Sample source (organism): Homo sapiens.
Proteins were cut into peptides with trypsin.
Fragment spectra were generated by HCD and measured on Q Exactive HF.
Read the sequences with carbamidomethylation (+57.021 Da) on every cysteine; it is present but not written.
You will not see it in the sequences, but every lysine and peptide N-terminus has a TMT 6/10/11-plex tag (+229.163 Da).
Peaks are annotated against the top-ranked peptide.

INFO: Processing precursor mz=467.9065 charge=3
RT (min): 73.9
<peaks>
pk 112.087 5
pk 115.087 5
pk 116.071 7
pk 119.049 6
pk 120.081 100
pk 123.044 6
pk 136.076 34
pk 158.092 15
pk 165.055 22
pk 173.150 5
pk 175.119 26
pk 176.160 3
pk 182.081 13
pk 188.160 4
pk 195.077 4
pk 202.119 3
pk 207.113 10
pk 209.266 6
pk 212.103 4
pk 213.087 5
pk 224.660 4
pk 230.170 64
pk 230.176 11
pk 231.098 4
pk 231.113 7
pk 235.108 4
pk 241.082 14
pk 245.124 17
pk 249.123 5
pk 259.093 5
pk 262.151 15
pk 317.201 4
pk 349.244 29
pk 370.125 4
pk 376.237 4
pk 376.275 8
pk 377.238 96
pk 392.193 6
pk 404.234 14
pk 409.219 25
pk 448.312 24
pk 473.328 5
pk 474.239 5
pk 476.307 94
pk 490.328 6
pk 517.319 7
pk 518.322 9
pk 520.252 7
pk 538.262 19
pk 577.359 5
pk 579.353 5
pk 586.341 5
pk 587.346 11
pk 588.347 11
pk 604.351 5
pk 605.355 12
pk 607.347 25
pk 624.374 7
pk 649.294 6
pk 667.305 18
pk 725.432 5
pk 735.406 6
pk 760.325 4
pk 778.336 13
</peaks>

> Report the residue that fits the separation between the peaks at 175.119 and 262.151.
The gap amounts to 87.032; the matching residue is serine (S) at residue mass 87.032.

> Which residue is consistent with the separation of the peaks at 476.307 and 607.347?
The gap comes to 131.040. The residue that fits is methionine (M), residue mass 131.040.

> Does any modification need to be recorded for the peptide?
Negative.

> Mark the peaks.
| m/z | ion |
|---|---|
| 175.119 | y1 |
| 262.151 | y2 |
| 409.219 | y3 |
| 538.262 | y4 |
| 667.305 | y5 |
| 377.238 | b1 |
| 476.307 | b2 |
| 607.347 | b3 |
| 735.406 | b4 |
| 158.092 | y1-NH3 |
| 245.124 | y2-NH3 |
| 392.193 | y3-NH3 |
| 520.252 | y4-H2O |
| 649.294 | y5-H2O |
| 778.336 | y6-NH3 |
| 349.244 | a1 |
| 448.312 | a2 |
| 579.353 | a3 |
| 207.113 | int. FS-CO |
| 231.098 | int. EE-CO |
| 235.108 | int. FS |
| 241.082 | int. EE-H2O |
| 259.093 | int. EE |
| 112.087 | imm(R-NH3) |
| 120.081 | imm(F) |
| 230.170 | tag ion |

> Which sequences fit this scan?
FVMQEEFSR
Est. probability: 99%
Other contenders: n/a

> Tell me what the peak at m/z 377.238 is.
The signal at m/z 377.238 is annotated b1: the first residue (F), charge 1+.

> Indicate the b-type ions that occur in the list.
b1, b2, b3 and b4.

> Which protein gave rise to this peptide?
Protein disulfide-isomerase A3 (PDIA3, P30101), residues 336 to 344.